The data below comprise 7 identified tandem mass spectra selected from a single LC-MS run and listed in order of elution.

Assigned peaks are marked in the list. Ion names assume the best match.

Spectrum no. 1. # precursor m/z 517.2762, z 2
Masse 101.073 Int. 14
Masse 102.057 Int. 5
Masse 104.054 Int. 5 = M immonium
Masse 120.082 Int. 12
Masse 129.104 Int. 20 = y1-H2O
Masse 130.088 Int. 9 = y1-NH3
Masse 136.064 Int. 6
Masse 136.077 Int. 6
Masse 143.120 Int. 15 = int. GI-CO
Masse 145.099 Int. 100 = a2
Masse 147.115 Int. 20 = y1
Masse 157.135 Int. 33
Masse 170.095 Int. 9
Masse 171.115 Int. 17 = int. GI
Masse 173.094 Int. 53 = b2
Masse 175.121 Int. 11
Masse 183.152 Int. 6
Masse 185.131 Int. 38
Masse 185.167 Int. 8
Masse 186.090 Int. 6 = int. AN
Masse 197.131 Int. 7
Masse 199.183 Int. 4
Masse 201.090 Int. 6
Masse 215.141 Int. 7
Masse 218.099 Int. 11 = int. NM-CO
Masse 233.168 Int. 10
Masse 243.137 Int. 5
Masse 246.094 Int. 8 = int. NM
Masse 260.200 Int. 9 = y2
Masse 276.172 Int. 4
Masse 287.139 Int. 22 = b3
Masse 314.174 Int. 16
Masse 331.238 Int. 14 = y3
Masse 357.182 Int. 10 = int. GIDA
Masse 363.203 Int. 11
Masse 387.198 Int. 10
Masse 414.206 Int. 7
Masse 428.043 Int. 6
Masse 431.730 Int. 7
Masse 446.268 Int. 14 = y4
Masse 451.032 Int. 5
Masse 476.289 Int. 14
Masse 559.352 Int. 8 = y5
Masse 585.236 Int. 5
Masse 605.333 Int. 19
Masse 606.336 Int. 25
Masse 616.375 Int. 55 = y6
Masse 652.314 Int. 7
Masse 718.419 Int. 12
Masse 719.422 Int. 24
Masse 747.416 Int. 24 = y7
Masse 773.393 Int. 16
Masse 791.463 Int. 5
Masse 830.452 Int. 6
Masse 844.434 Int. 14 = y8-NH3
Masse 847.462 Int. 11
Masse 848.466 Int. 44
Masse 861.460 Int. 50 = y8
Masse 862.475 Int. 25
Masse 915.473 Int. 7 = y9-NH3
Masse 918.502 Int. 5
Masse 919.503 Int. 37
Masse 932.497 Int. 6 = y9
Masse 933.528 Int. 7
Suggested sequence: TANMGIDALK
Match probability: 99%
PTMs: none | Elemental formula: C43H76N12O15S | Calculated mass: 1032.5274 Da | Share of listed intensity explained: 49% | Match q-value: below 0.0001
Another precursor seems to contribute: IAEIELSTR (2+), giving 175.121 = y1, 185.131 = b2, 276.172 = y2, 314.174 = b3, 363.203 = y3, 476.289 = y4, 605.333 = y5, 718.419 = y6, 847.462 = y7, 918.502 = y8

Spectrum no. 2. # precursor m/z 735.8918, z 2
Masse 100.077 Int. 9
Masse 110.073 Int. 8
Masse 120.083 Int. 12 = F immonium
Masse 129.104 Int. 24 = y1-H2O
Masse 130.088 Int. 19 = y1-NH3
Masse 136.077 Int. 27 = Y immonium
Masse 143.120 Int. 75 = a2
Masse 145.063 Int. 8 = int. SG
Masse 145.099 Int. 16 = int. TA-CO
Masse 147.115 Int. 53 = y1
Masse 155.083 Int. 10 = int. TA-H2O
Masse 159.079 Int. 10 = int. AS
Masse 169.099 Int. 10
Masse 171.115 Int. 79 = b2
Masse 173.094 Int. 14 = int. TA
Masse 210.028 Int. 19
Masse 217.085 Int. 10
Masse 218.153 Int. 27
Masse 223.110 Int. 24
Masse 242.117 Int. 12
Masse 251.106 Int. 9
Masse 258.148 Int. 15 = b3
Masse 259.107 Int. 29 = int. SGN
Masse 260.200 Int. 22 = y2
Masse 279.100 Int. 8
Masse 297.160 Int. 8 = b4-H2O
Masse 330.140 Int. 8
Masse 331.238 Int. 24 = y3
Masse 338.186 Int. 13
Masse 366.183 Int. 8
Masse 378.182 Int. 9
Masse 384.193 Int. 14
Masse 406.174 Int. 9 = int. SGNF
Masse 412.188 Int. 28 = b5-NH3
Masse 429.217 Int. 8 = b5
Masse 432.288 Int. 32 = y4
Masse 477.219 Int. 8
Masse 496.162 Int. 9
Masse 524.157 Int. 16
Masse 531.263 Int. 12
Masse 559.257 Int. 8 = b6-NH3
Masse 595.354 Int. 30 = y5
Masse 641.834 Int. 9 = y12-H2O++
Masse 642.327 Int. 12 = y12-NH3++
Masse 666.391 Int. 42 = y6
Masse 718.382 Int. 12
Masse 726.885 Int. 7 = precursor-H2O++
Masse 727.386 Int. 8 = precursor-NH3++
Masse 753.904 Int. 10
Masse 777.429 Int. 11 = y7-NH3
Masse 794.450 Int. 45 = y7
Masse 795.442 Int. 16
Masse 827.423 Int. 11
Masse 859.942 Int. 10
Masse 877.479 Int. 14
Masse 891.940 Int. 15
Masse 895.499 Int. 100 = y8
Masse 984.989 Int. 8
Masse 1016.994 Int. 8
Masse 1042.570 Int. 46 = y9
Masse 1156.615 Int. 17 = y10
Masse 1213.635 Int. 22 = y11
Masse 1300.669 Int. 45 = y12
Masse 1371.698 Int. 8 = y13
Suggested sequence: VASGNFTQAYTAIK
Match probability: 99%
PTMs: none | Elemental formula: C66H103N17O21 | Calculated mass: 1469.7514 Da | Share of listed intensity explained: 73% | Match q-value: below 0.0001

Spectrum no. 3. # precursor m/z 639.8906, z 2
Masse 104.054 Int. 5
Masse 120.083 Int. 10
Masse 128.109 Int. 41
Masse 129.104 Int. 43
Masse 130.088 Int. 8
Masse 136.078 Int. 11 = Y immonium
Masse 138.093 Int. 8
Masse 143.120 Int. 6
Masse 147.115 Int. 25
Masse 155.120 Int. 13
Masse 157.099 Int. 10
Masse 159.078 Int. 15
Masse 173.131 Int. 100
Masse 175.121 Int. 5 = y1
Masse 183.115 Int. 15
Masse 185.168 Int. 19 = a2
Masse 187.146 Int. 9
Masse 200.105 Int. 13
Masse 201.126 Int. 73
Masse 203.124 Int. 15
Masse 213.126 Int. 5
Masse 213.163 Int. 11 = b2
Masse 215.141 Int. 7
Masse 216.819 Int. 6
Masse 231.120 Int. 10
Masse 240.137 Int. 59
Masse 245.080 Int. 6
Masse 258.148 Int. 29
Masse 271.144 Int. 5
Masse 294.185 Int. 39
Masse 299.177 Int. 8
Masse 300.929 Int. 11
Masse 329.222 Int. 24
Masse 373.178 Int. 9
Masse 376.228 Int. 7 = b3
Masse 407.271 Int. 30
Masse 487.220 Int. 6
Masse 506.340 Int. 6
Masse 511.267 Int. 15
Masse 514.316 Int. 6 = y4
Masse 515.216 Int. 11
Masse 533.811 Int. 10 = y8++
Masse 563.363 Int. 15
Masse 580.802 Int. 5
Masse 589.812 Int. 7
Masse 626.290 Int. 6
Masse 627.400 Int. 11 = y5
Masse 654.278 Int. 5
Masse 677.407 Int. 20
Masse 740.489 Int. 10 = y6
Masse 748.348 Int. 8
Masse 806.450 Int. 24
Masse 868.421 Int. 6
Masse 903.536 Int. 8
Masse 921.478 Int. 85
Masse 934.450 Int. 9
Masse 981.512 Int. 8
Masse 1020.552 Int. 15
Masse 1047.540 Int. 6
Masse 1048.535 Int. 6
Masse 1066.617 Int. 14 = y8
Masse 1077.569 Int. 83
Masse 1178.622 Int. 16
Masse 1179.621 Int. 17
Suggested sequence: LVYYLLNKPR
Match probability: 90%
PTMs: none | Elemental formula: C62H99N15O14 | Calculated mass: 1277.7496 Da | Share of listed intensity explained: 9% | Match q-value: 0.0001
Another precursor seems to contribute: VTGVDENGVIFK (2+), giving 147.115 = y1, 201.126 = b2, 258.148 = b3, 294.185 = y2, 407.271 = y3, 506.340 = y4, 563.363 = y5, 677.407 = y6, 806.450 = y7, 921.478 = y8, 1020.552 = y9, 1077.569 = y10, 1178.622 = y11

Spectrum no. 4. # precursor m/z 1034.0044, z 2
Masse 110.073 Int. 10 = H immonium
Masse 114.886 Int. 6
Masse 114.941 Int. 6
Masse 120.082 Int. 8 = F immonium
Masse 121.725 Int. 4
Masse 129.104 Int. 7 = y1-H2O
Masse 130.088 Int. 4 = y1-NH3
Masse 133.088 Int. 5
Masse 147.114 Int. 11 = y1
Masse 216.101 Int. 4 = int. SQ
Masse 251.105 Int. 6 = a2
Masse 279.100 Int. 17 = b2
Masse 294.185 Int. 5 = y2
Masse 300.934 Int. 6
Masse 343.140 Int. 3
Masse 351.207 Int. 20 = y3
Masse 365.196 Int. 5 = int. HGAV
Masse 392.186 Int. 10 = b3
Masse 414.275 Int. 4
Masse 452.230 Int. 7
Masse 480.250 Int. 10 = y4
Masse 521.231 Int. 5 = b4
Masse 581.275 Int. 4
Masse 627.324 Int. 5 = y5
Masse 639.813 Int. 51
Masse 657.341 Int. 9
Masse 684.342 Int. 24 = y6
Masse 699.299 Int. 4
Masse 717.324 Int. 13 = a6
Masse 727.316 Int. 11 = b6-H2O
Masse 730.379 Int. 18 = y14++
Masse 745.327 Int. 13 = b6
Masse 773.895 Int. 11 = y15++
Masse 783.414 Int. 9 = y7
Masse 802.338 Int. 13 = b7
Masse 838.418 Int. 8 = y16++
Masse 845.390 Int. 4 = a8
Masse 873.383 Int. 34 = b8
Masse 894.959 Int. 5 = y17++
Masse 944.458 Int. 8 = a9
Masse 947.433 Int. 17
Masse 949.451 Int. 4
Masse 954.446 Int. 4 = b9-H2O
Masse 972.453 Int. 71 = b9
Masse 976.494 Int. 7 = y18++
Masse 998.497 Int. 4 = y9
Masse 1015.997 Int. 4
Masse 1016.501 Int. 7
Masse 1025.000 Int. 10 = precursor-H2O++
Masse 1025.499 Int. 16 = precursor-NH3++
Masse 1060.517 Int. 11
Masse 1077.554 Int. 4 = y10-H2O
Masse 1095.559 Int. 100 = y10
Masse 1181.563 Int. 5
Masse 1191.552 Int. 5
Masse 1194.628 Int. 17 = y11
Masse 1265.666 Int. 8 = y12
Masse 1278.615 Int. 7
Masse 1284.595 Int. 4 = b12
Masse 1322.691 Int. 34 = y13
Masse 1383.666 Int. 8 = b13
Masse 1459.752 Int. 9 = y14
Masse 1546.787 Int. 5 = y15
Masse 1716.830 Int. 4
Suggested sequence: DYIESHGAVPSQVGFEGFK
Match probability: 99%
PTMs: none | Elemental formula: C94H135N23O30 | Calculated mass: 2065.9745 Da | Share of listed intensity explained: 78% | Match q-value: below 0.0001

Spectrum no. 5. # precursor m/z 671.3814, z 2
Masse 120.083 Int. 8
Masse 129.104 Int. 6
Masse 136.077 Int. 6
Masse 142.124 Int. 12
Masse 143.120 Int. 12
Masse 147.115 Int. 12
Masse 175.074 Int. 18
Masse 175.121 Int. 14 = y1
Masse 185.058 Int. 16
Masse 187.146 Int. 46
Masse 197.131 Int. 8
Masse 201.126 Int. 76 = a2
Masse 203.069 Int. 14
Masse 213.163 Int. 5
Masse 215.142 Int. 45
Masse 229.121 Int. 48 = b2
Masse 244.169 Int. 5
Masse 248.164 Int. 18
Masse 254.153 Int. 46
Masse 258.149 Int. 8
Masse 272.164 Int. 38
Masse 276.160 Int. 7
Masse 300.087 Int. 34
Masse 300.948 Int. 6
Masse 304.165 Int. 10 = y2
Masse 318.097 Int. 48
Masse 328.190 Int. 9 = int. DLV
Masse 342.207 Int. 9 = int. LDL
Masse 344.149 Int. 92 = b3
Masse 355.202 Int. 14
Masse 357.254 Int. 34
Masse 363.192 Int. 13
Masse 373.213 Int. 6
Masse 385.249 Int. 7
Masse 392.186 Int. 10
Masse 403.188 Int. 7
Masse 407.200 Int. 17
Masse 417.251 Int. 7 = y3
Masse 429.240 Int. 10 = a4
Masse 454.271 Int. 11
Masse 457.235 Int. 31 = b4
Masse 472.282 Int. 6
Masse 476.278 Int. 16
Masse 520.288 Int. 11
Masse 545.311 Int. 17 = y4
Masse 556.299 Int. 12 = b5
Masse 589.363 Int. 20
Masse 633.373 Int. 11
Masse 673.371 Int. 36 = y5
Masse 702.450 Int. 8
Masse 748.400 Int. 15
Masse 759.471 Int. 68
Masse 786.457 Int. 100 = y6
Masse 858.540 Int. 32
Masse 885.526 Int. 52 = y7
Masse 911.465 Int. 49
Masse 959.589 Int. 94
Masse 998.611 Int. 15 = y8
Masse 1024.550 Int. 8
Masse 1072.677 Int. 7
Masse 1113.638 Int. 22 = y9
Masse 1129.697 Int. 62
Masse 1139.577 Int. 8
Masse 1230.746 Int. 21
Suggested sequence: DLDLVLQQIER
Match probability: 99%
PTMs: none | Elemental formula: C58H100N16O20 | Calculated mass: 1340.7300 Da | Share of listed intensity explained: 37% | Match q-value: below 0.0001
Another precursor seems to contribute: DSDIYDLLMEK (2+), giving 147.115 = y1, 203.069 = b2, 276.160 = y2, 318.097 = b3, 407.200 = y3, 520.288 = y4, 633.373 = y5, 748.400 = y6, 911.465 = y7, 1024.550 = y8, 1139.577 = y9

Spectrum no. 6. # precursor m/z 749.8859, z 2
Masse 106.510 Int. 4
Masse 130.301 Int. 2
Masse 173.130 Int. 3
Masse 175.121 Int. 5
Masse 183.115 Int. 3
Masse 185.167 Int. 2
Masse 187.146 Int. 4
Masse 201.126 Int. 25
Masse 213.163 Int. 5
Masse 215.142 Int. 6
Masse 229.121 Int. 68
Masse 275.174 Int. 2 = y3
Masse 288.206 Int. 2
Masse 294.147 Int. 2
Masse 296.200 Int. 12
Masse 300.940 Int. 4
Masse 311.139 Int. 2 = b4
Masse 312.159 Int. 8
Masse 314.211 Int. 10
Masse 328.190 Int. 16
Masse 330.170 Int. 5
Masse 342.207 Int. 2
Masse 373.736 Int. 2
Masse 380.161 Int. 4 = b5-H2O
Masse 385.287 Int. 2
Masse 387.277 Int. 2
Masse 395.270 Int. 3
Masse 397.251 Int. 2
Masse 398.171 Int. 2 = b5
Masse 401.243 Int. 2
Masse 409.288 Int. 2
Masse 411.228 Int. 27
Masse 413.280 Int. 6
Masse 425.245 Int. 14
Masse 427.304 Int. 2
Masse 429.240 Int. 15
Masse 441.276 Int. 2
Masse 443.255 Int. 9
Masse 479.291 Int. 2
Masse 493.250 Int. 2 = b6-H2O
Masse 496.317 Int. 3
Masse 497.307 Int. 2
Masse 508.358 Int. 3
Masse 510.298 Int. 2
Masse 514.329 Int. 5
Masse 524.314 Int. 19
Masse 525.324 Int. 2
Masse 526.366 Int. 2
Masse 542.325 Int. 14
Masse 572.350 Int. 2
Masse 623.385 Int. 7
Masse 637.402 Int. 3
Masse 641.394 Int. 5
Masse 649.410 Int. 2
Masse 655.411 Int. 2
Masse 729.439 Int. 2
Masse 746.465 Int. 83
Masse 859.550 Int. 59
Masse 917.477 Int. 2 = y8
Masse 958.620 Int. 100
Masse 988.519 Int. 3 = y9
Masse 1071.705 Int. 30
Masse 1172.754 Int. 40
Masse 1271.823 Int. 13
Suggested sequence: (pyro)-QGAASLADLDWLAGK
Match probability: 90%
PTMs: cyclisation to pyroglutamate on the N-terminus | Elemental formula: C67H103N17O22 | Calculated mass: 1497.7464 Da | Share of listed intensity explained: 3% | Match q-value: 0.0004
Another precursor seems to contribute: VEVTIVLPYVVLR (2+), giving 175.121 = y1, 229.121 = b2, 288.206 = y2, 328.190 = b3, 387.277 = y3, 429.240 = b4, 542.325 = b5, 641.394 = b6, 649.410 = y5, 746.465 = y6, 859.550 = y7, 958.620 = y8, 1071.705 = y9, 1172.754 = y10, 1271.823 = y11

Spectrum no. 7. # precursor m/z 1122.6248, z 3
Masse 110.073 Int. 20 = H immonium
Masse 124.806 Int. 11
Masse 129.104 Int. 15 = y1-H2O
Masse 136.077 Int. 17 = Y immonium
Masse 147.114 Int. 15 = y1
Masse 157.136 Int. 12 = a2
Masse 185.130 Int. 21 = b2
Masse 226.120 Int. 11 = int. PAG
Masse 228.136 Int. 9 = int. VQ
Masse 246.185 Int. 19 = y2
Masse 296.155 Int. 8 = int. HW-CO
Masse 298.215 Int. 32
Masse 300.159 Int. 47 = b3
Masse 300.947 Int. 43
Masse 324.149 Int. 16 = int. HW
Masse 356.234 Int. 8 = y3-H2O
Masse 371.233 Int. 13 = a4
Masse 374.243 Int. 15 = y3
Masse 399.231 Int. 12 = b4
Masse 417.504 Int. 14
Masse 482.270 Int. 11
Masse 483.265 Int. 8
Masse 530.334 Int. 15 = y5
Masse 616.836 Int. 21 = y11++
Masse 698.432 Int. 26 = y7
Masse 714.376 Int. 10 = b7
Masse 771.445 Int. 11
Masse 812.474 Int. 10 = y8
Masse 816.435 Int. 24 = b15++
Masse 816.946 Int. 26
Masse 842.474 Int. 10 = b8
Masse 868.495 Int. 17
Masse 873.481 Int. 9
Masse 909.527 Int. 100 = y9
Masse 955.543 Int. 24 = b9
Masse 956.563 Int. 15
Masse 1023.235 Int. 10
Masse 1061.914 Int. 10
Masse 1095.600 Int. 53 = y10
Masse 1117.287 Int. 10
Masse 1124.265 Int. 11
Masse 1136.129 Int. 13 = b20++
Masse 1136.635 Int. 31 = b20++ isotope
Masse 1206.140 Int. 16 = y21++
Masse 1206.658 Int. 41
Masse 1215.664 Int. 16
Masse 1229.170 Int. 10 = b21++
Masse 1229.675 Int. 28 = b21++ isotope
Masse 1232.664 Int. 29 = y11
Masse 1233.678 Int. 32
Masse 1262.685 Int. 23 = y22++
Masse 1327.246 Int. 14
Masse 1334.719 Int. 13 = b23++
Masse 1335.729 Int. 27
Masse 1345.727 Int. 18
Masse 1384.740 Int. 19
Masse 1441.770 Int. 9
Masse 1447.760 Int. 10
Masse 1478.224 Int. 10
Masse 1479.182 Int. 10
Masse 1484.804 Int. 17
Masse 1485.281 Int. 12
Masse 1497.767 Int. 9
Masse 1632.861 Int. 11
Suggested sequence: ALDVSLDKLGLDYLDLYLIHWPNPAGVQVK
Match probability: 99%
PTMs: none | Elemental formula: C158H245N37O44 | Calculated mass: 3364.8071 Da | Share of listed intensity explained: 59% | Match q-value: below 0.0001

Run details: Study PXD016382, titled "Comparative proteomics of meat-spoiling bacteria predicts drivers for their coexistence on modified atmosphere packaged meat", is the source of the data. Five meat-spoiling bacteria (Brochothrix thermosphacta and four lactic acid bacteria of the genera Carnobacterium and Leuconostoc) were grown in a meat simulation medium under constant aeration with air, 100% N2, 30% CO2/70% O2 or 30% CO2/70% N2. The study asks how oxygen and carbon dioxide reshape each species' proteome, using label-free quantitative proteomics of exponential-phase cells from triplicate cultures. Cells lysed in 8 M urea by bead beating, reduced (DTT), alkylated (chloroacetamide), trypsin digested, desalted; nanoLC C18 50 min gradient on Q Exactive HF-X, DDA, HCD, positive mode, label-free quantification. Experimental condition: material: bacterial cells; medium: meat simulation medium; time: exponential growth phase. The enzyme used for digestion was trypsin. The peptide ions were fragmented by HCD; the mass spectrometer was Q Exactive HF-X.